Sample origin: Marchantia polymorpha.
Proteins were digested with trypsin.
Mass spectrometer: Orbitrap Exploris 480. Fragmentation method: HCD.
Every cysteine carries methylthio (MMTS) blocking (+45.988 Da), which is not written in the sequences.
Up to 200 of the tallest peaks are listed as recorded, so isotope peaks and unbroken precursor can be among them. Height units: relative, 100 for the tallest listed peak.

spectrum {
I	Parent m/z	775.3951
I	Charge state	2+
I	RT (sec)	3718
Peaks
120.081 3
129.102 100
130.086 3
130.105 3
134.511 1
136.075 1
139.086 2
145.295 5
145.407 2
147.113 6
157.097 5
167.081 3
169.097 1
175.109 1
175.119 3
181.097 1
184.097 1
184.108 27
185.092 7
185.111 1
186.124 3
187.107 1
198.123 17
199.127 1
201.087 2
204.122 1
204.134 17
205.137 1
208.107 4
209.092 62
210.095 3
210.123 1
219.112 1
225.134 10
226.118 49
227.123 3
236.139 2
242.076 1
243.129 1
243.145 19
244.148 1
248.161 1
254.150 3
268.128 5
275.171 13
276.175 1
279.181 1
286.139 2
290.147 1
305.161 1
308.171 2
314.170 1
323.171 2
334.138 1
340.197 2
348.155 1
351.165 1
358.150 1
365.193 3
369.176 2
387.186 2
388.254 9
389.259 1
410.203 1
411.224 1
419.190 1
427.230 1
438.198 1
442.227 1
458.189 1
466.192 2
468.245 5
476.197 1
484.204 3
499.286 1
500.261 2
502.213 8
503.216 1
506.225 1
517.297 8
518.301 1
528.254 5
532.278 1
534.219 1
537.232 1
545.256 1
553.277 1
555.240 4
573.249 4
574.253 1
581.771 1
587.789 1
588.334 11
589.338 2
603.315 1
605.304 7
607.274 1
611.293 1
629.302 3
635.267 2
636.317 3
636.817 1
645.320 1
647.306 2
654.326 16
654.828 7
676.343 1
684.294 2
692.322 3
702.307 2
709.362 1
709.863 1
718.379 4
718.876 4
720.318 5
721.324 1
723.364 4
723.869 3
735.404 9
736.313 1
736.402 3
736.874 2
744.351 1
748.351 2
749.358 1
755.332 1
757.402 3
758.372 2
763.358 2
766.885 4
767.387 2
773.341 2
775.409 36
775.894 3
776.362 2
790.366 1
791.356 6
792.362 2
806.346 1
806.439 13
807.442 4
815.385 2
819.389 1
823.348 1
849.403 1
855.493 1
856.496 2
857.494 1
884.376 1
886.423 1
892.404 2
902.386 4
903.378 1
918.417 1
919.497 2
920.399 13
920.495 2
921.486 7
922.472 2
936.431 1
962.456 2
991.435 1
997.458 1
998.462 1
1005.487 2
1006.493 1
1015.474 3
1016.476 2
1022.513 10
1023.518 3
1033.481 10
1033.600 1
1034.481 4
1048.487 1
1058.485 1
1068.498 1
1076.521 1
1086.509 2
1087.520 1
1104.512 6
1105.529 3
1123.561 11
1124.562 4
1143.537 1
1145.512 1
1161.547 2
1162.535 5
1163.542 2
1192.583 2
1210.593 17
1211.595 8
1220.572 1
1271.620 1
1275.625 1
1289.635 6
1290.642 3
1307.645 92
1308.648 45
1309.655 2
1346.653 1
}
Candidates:
- NKPSTTDAFAELAGK - 99%
Modified residues: none
Calculated mass: 1548.7784 Da
Observed mass: 1548.776 Da
Order taken from the database: T6-D7
Fragment matches: y1-H2O 129.102 | y13 1307.645 | b2-NH3 226.118 | y13 isotope 1308.648 | b2 243.145 | y12 1210.593 | y2 204.134 | y13²⁺ 654.326 | y3 275.171 | y8 806.439 | y11 1123.561 | y6 588.334 | b2-H2O 225.134 | y10 1022.513 | y4 388.254 | y7 735.404 | y5 517.297 | internal PSTTD 502.213 | y12 isotope 1211.595 | y13²⁺ isotope 654.828 | internal PS 185.092 | y1 147.113 | y13-H2O 1289.635 | b11 1162.535 | internal PS-CO 157.097 | internal PST-H2O 268.128 | internal PSTTDA 573.249 | y14²⁺ isotope 718.876 | y14²⁺ 718.379 | y11 isotope 1124.562 | y8 isotope 807.442 | precursor-NH3²⁺ 766.885 | y2-H2O 186.124 | y1-NH3 130.086 | y10 isotope 1023.518 | y1-H2O isotope 130.105 | b12-H2O²⁺ 629.302 | immonium F 120.081 | y13-H2O isotope 1290.642 | b10-H2O 1015.474 | internal PS-H2O 167.081 | y7 isotope 736.402 | b2-NH3 isotope 227.123 | y10-NH3 1005.487 | internal PST 286.139 | b8 815.385 | b11 isotope 1163.542 | y12-H2O 1192.583 | b3-NH3 323.171 | b9 962.456 | b3 340.197 | y6 isotope 589.338 | internal PSTT 387.186 | internal AE 201.087 | y13 2nd isotope 1309.655 | b10-H2O isotope 1016.476 | precursor-NH3²⁺ isotope 767.387 | internal AFA 290.147 | y11-H2O²⁺ 553.277 | y14-H2O²⁺ 709.362 | y10-NH3 isotope 1006.493 | internal PSTTD isotope 503.216 | y5 isotope 518.301 | y4 isotope 389.259 | y5-H2O 499.286 | b12 1275.625 | y13-H2O²⁺ 645.320 | internal FAE 348.155 | internal PSTTDA isotope 574.253 | internal AF 219.112 | y14-H2O²⁺ isotope 709.863 | b11²⁺ 581.771 | internal AFAE 419.190 | b13 1346.653 | b4 427.230 | b4-NH3 410.203 | y2 isotope 205.137 | b7 744.351 | y3 isotope 276.175 | internal DAF 334.138 | b2 isotope 244.148 | y2-NH3 187.107 | internal AEL 314.170 | b11-NH3 1145.512